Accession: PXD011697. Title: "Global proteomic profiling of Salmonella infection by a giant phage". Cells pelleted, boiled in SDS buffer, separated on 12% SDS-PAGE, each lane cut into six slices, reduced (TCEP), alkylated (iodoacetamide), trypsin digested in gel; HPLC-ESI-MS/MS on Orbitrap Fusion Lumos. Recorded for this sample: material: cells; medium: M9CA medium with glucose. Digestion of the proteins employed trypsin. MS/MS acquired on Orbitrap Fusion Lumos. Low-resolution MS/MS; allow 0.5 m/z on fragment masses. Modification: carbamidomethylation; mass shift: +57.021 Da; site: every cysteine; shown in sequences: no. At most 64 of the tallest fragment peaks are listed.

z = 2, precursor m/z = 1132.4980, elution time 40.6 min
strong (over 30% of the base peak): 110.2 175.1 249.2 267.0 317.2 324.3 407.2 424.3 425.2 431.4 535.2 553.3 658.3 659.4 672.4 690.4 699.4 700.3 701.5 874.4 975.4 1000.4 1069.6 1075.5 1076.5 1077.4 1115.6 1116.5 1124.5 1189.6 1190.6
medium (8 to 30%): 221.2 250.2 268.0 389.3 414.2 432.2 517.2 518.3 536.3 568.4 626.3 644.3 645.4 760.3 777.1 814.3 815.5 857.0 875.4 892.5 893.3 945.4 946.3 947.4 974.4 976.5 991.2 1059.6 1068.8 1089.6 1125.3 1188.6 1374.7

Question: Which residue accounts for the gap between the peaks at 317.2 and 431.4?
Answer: They sit 114.2 apart, and that matches asparagine (N) (residue mass 114.0).

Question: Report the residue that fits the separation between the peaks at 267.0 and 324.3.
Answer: The observed gap, 57.3, agrees with the residue mass of glycine (G), 57.0.

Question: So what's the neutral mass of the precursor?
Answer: 2262.981 Da, i.e. (m/z − 1.00728) × 2.

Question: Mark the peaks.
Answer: 110.2 is H immonium, 175.1 is y1+, 249.2 is b2-H2O+, 267.0 is b2+, 317.2 is y3+, 324.3 is b3+, 407.2 is b4-H2O+, 414.2 is y4-NH3+, 425.2 is b4+, 431.4 is y4+, 535.2 is b5-H2O+, 553.3 is b5+, 568.4 is y5+, 672.4 is b6-H2O+, 690.4 is b6+, 699.4 is y6+, 760.3 is b7-NH3+, 814.3 is y7+, 874.4 is b8-H2O+, 892.5 is b8+, 945.4 is b9-H2O+, 974.4 is y8+, 1075.5 is y9+, 1076.5 is b10+, 1077.4 is b10+ iso1, 1188.6 is y10+, 1189.6 is b11+

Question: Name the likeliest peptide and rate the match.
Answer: EHGTQHSDAILTCDMHNAAR (very strong)

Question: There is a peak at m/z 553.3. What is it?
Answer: Peak at m/z 553.3, assigned b5+: the first 5 residues (EHGTQ), charge 1+.

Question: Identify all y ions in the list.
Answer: y1, y3, y4, y5, y6, y7, y8, y9 and y10.

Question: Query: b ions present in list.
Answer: b2, b3, b4, b5, b6, b8, b10 and b11.